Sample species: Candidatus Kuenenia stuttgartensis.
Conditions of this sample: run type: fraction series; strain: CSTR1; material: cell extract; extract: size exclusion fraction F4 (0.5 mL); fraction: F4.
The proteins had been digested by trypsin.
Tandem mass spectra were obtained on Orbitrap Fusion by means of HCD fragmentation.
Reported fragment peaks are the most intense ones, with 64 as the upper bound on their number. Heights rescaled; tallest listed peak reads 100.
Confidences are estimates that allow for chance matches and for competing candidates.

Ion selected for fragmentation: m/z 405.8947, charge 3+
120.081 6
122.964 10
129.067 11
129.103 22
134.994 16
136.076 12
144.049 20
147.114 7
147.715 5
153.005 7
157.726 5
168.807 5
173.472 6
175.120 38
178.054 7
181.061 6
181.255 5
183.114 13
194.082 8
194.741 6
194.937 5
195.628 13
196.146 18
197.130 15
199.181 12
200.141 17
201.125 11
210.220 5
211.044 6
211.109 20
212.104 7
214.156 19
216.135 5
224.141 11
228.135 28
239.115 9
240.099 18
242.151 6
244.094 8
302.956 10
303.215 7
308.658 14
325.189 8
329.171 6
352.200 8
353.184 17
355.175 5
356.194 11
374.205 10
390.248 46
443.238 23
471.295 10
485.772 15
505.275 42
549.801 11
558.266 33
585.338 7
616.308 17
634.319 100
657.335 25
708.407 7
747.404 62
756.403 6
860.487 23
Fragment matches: [(175.120, "y1"), (303.215, "y2"), (390.248, "y3"), (195.628, "y3++"), (505.275, "y4"), (634.319, "y5"), (747.404, "y6"), (374.205, "y6++"), (860.487, "y7"), (228.135, "b2"), (356.194, "b3"), (616.308, "y5-H2O"), (308.658, "y5-H2O++"), (485.772, "y8-H2O++"), (549.801, "y9-H2O++"), (211.109, "b2-NH3"), (200.141, "a2"), (214.156, "int QL-CO"), (216.135, "int SK"), (242.151, "int QL")]
Call: VQQLIEDSKR
Match probability: 99%
Theoretical neutral mass: 1214.6619 Da
Error: +0.3 ppm
Explained intensity: 52%
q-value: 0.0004
Protein: Ribonuclease Y (rny, Q1PVG9)
Taxon: Kuenenia stuttgartiensis